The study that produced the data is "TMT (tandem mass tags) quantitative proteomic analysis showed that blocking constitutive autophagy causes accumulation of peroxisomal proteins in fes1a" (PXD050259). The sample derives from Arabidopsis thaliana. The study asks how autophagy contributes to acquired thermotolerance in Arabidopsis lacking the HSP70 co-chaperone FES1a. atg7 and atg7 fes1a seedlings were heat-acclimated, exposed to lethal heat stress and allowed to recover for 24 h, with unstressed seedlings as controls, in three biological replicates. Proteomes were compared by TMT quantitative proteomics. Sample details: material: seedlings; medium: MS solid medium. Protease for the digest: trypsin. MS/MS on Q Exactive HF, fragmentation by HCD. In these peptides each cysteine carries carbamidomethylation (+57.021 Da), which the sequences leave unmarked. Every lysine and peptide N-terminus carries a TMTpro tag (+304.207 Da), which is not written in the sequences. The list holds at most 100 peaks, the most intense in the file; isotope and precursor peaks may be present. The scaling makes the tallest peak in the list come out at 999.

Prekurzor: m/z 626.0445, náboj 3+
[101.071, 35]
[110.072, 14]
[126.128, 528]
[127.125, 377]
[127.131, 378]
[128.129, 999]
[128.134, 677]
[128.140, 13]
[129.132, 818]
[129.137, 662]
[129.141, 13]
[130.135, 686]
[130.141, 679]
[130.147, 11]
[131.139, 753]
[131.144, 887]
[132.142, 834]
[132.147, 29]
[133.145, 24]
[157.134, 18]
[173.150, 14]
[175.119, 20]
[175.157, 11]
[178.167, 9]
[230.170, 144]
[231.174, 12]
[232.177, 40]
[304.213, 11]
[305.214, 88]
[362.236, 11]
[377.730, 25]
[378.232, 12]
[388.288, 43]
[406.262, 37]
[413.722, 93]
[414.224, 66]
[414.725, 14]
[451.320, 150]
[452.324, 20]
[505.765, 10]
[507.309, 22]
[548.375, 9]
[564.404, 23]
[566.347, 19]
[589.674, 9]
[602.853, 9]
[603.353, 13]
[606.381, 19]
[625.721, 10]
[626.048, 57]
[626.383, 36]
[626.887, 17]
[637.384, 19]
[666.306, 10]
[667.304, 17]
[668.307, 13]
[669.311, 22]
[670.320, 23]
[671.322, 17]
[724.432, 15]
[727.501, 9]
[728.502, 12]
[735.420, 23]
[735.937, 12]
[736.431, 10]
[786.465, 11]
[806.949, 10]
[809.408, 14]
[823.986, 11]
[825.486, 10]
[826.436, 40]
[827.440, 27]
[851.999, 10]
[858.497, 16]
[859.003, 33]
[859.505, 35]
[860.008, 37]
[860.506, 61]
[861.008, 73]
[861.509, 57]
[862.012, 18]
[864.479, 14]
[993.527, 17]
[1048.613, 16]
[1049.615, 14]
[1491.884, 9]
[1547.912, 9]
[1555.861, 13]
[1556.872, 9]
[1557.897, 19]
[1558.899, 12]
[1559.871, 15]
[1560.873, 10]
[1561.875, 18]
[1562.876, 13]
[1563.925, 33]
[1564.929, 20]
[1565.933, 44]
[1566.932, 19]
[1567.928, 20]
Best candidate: TTVEEEKK, probability 0.99
Modifications: only the fixed ones
Calculated mass: 1875.1135 Da
Backbone bonds with an ion: 5 of 7
Protein match: Dehydrin ERD14 (ERD14, P42763)
Order not fixed by the main ion series: E5-K7
Fragment assignments: tag reporter 126.128; tag reporter 127.125; tag reporter 127.131; tag reporter 128.129; tag reporter 128.134; tag reporter 128.140; tag reporter 129.132; tag reporter 129.137; tag reporter 129.141; tag reporter 130.135; tag reporter 130.141; tag reporter 130.147; tag reporter 131.139; tag reporter 131.144; tag reporter 132.142; tag reporter 132.147; tag reporter 133.145; whole tag 305.214; b1 406.262; y1 451.320; y1 13C 452.324; b2 507.309; b3 606.381; prec(3+) 626.048; prec(3+) 13C 626.383; b4 735.420; y7(2+) 735.937